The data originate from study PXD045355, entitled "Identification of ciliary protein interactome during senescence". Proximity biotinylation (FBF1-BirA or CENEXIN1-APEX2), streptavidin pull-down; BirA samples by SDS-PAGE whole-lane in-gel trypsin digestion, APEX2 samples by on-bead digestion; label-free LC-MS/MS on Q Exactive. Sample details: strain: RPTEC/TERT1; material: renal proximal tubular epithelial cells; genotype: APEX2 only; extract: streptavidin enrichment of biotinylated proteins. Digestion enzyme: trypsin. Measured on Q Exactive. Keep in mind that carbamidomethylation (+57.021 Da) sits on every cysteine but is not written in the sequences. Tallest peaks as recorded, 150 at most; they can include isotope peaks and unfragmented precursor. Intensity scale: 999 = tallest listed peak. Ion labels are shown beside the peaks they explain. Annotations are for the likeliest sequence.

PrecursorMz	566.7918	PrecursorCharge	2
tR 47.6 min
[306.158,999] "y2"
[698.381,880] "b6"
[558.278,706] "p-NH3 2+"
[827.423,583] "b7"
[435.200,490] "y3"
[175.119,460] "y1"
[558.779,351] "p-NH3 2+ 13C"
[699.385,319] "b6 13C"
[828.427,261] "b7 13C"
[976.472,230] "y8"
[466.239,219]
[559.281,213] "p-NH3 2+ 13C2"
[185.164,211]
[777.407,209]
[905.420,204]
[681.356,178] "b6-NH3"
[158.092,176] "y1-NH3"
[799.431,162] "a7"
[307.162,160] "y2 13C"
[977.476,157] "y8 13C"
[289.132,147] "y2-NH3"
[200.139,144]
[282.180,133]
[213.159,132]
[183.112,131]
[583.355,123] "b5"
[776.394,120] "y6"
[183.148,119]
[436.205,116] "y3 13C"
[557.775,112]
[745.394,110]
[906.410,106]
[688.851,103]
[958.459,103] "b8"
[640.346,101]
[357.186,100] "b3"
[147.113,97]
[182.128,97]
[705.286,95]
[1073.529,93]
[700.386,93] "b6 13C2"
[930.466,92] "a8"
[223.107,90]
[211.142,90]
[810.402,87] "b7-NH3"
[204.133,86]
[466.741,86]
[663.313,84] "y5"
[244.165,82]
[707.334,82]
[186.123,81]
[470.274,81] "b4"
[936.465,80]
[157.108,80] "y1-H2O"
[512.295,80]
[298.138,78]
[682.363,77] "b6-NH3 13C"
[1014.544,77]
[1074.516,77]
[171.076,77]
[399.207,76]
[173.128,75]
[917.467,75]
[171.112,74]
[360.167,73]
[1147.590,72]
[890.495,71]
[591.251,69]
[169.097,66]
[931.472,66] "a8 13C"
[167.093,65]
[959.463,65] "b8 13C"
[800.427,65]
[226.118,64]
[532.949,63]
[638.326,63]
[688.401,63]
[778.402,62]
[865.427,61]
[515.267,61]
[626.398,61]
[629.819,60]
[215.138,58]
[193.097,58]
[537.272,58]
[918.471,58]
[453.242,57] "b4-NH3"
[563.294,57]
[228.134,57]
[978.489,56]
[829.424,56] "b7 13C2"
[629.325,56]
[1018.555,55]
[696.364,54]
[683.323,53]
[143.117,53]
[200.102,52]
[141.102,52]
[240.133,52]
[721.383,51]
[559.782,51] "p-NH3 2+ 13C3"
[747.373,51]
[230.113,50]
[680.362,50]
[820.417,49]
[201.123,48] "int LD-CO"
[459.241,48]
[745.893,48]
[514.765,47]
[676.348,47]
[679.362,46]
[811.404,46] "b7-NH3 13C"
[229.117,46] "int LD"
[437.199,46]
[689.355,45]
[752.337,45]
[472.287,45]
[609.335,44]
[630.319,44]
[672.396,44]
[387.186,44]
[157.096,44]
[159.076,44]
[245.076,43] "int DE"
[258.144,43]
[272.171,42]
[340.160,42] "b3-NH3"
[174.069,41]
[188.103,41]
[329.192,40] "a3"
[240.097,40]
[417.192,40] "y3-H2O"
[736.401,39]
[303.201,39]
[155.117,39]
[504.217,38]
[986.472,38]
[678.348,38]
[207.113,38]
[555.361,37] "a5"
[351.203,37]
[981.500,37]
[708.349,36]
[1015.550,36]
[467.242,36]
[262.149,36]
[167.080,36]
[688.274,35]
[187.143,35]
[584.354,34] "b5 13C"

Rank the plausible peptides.
RAEILDEMR (firm)